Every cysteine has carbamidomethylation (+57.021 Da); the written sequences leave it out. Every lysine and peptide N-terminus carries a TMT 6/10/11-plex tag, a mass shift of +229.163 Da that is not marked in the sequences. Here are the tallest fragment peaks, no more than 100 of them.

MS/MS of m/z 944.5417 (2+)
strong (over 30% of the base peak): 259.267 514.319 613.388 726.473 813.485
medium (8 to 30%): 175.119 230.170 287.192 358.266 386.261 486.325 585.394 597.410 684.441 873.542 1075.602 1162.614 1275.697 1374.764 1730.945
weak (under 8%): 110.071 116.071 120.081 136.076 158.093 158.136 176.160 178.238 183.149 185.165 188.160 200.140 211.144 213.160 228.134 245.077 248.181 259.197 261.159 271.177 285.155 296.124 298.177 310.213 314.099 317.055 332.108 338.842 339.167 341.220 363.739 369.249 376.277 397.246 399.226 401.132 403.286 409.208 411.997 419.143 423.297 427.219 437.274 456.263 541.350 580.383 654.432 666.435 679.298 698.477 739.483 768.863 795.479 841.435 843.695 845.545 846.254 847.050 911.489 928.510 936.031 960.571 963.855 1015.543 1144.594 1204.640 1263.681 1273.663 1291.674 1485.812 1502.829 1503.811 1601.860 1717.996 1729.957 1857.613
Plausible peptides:
- GVQVIFSDESPIVIR (99%)
Chemical formula: C83[13C]4H143N20[15N]O25
Calculated mass: 1887.0669 Da
Mass error: +1.1 ppm
Matched intensity: 73%
Cleavages seen: 11 of 14
Protein match: tRNA threonylcarbamoyladenosine dehydratase (tcdA, O32037)
Residues: 185-199
Taxon: Bacillus subtilis
Neutral mass: 1887.069 Da
Order not fixed by the main ion series: P11-I14
Peak identities:
mz,ion
175.119,y1
597.410,y5
684.441,y6
813.485,y7
928.510,y8
1015.543,y9
1162.614,y10
1275.697,y11
1374.764,y12
1502.829,y13
287.192,b1
386.261,b2
514.319,b3
613.388,b4
726.473,b5
873.542,b6
960.571,b7
1075.602,b8
1204.640,b9
1291.674,b10
158.093,y1-NH3
271.177,y2-NH3
580.383,y5-NH3
666.435,y6-H2O
795.479,y7-H2O
911.489,y8-NH3
1144.594,y10-H2O
1273.663,b10-H2O
259.197,a1
358.266,a2
486.325,a3
585.394,a4
698.477,a5
845.545,a6
1263.681,a10
936.031,precursor-NH3++
183.149,internal PI-CO
185.165,internal VI-CO
200.140,internal VQ-CO
211.144,internal PI
213.160,internal VI
228.134,internal VQ
245.077,internal DE
261.159,internal IF
298.177,internal SPI
310.213,internal PIV
314.099,internal SDE-H2O
332.108,internal SDE
341.220,internal QVI
397.246,internal SPIV
419.143,internal SDES
423.297,internal PIVI
427.219,internal ESPI
120.081,imm F
230.170,tag ion

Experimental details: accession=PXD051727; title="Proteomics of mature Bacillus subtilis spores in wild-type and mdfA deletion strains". The sample derives from Bacillus subtilis PY79. The sample: strain: PY79; material: mature spores; extract: high pH reversed-phase peptide fraction; fraction: 5. Enzymatic digestion was performed using trypsin. The data come from Orbitrap Fusion.